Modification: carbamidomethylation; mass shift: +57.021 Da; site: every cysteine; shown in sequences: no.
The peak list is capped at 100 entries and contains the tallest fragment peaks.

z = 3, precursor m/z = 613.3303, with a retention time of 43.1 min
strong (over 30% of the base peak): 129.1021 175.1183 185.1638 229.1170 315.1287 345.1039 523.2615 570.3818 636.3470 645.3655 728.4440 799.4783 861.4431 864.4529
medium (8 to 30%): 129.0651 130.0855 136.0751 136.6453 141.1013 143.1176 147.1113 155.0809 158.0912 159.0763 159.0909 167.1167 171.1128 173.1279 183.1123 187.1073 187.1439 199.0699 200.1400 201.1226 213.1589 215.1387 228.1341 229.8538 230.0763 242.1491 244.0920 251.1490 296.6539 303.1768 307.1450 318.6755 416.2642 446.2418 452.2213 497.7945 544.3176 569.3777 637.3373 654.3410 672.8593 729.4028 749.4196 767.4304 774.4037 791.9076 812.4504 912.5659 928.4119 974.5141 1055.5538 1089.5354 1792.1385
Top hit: HSQVALLDISETQLQR, confident
Mods: none
From protein: 3-hydroxyacyl-CoA dehydrogenase, NAD binding domain-containing protein (TGGT1_232090, S7V3D5)
Taxon: Toxoplasma gondii
Precursor neutral mass: 1836.969 Da
Order taken from the database: H1-V4
Peak annotations:
864.4529	b8
861.4431	y7
175.1183	y1
636.3470	b6
645.3655	y5
523.2615	b5
774.4037	y6
544.3176	y4
974.5141	y8
749.4196	b7
318.6755	b6²⁺
303.1768	y2
1089.5354	y9
158.0912	y1-NH3
452.2213	b4
416.2642	y3

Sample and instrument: Origin (species): Toxoplasma gondii GT1. Protease for the digest: trypsin. Source instrument: Q Exactive Plus.